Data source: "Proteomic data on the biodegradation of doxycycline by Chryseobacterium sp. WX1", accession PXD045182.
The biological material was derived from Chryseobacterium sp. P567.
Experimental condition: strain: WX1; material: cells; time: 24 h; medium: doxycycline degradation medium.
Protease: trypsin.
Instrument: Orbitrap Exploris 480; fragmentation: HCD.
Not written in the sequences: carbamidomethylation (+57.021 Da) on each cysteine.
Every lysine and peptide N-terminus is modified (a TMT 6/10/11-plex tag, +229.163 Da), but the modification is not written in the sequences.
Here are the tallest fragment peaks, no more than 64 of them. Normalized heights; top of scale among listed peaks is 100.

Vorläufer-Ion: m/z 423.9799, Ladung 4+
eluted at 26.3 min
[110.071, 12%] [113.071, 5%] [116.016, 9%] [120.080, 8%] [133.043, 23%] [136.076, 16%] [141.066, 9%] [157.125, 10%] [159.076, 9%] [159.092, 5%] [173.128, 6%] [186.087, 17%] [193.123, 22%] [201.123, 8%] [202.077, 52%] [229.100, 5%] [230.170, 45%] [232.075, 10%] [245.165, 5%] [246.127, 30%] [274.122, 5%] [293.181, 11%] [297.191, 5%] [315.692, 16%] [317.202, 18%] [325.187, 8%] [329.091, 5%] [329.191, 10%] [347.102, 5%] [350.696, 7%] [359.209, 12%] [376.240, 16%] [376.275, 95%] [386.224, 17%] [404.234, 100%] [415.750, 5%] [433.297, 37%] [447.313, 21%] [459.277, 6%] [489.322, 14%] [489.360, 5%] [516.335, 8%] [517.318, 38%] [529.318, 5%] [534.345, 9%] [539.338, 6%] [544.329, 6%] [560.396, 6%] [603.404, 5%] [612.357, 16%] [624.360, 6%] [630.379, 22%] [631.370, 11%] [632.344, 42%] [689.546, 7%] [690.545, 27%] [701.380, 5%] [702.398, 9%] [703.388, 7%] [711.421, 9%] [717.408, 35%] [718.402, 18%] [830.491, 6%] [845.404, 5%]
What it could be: {"SSLDACLSNT(-h2o)GK": "70%", "SSLDACLS(-h2o)NTGK": "15%"}
The fragments leave the site open.
Neutral mass: 1691.890 Da
Fragment assignments under the best match: y1+ at 376.28, y2+ at 433.30, y3+ at 516.34, y4+ at 630.38, y4++ at 315.69, y5+ at 717.41, y5++ at 359.21, y6+ at 830.49, y6++ at 415.75, b1+ at 317.20, b2+ at 404.23, b3+ at 517.32, b4+ at 632.34, b5+ at 703.39, y5-NH3++ at 350.70, b2-H2O+ at 386.22, b6-H2O+ at 845.40, a2+ at 376.24, a3+ at 489.32, internal T(-h2o)G-CO at 113.07, internal T(-h2o)G at 141.07, internal SL-CO at 173.13, internal SL at 201.12, internal AC at 232.08, internal CL-CO at 246.13, internal CL at 274.12, internal DAC at 347.10, imm(C(cam)) at 133.04, whole tag at 230.17